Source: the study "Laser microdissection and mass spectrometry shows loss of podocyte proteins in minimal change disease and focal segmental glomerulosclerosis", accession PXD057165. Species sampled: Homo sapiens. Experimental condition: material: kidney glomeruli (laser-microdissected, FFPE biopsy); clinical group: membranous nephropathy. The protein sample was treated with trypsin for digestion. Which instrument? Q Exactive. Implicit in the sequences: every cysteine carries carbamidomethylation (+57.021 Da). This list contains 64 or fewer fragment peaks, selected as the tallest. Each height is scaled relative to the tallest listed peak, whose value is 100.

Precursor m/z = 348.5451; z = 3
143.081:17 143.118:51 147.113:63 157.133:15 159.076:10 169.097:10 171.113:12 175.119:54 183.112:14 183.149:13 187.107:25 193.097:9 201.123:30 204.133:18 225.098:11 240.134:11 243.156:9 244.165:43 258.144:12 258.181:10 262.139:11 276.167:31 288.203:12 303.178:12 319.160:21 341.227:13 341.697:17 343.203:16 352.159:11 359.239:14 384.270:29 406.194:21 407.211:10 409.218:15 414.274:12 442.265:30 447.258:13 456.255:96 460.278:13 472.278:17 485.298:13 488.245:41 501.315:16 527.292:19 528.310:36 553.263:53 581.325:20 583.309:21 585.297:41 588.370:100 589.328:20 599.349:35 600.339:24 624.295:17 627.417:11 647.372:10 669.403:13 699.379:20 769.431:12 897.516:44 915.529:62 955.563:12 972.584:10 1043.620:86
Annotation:
| m/z | ion |
|---|---|
| 588.370 | y(5) |
| 456.255 | b(4) |
| 1043.620 | parent |
| 147.113 | y(1) |
| 897.516 | b(8) |
| 442.265 | DAK[+14.0157]L internal |
| 527.292 | b(5) |
| 157.133 | a(2) |
| 341.227 | b(3) |
| 669.403 | b(6) |
| 955.563 | y(8)-NH3 |
| 262.139 | y(2) |
| 972.584 | y(8) |
Plausible peptides:
1. ALRDAK[+14.0157]LDK (high)
Precursor mass error: -0.0 ppm
Matched intensity: 32%
Bonds covered: 7 of 8
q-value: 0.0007
Order not fixed by the main ion series: L2-R3